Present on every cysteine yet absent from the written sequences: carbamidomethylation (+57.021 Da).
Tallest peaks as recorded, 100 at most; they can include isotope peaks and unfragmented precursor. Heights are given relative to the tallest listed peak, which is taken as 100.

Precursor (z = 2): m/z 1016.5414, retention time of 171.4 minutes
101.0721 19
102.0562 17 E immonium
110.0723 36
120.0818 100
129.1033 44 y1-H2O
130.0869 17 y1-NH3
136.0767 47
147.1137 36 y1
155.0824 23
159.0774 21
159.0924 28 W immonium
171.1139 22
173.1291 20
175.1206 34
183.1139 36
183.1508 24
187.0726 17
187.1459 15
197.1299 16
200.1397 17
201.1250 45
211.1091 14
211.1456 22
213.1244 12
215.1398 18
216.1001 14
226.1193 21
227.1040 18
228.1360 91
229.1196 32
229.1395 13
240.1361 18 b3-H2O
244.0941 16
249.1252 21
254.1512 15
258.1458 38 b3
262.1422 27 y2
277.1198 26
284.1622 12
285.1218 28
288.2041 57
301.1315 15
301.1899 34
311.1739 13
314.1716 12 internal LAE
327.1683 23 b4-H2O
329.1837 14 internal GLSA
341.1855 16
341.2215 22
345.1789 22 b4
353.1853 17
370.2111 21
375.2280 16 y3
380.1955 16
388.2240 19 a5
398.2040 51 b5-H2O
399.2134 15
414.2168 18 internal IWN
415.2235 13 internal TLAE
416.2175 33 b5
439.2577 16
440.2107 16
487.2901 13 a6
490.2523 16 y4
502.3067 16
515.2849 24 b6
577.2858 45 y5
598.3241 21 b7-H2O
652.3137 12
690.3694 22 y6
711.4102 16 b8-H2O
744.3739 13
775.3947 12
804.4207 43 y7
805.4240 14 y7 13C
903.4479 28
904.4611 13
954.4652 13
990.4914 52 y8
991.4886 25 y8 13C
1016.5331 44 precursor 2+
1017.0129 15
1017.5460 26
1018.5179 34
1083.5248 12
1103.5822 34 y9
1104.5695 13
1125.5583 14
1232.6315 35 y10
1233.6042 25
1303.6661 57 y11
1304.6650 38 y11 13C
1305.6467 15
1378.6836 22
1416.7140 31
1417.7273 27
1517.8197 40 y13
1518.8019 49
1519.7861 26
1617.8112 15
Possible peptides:
#1 SGLSAVTLAEIWNLSDIDK - 99%
Chemical formula: C90H146N22O31; Monoisotopic mass: 2031.0524 Da; Precursor error: +7.8 ppm; Matched intensity: 39%; Backbone bonds with an ion: 15 of 18; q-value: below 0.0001; Neutral mass: 2031.068 Da; Order not shown by the fragments: S1-L3, T7-L8

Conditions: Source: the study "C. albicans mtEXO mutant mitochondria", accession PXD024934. Taxon: Candida albicans. Recorded for this sample: material: isolated mitochondria; extract: FASP trypsin digest. The sample was digested using trypsin. Tandem mass spectra were obtained on LTQ Orbitrap Elite by means of HCD fragmentation.